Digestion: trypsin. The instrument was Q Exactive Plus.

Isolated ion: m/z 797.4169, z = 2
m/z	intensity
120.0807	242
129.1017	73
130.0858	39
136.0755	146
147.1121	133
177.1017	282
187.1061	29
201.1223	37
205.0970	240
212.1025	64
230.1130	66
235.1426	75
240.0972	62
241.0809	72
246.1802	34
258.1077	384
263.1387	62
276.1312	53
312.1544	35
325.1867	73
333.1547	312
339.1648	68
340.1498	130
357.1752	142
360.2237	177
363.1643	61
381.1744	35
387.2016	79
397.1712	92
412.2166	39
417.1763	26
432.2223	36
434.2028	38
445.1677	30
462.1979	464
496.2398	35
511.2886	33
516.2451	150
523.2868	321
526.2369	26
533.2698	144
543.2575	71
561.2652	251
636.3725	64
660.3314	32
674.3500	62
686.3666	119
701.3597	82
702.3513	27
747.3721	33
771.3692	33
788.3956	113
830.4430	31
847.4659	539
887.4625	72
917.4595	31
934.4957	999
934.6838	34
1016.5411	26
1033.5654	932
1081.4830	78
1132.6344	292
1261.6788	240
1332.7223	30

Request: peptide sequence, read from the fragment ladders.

The precursor ion at m/z 797.4169 carries charge 2+, so its neutral mass is 1592.819 Da.

y ladder, read from the C-terminal end, beginning with water plus a proton (19.018):
y1 147.1121: +128.0943 = K
y2 246.1802: +99.0681 = V
y3 360.2237: +114.0435 = N
y4 523.2868: +163.0631 = Y
y5 636.3725: +113.0857 = L/I
y7 847.4659: +211.0934 = a gap that may be N + P (this step gives no order)
y8 934.4957: +87.0298 = S
y9 1033.5654: +99.0697 = V
y10 1132.6344: +99.0690 = V
y11 1261.6788: +129.0444 = E
Interval from the last y ion to the full peptide (MH+): 332.15 = an unassigned stretch

b-ion ladder, read starting at the N-terminus, from a single proton (1.007):
b2 205.0970: +204.0897 = a gap that may be F + G (this step gives no order)
b3 333.1547: +128.0577 = Q
b4 462.1979: +129.0432 = E
b5 561.2652: +99.0673 = V
b6 660.3314: +99.0662 = V
b7 747.3721: +87.0407 = S

That gives <204.0897>QEVVS<211.0934>LYNVK; these steps do not settle the rest. L = Leu or Ile.

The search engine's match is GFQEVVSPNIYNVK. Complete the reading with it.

GF accounts for the 204.0897 gap (calc. 204.090).
PN accounts for the 211.0934 gap (calc. 211.096).
Its calculated mass is 1592.820 Da, and the precursor gives 1592.819.

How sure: 0.99
Peak identities: y8 934.50, y9 1033.57, y7 847.47, b4 462.20, QE internal 258.11, y4 523.29, b3 333.15, y10 1132.63, a2 177.10, b5 561.27, immonium F 120.08, y11 1261.68, b2 205.10, y3 360.22, immonium Y 136.08, a5 533.27, QEV internal 357.18, y1 147.11, y12-18(2+) 686.37, PNIYNV internal 701.36, y1-18 129.10, PNI internal 325.19, b5-18 543.26, QEV-18 internal 339.16, QE-28 internal 230.11, y5 636.37, PN internal 212.10, QE-18 internal 240.10, y1-17 130.09, SPNI internal 412.22, a4 434.20, y2 246.18, b7 747.37, b6 660.33, y7-17 830.44, b4-17 445.17, VS internal 187.11, y9-17 1016.54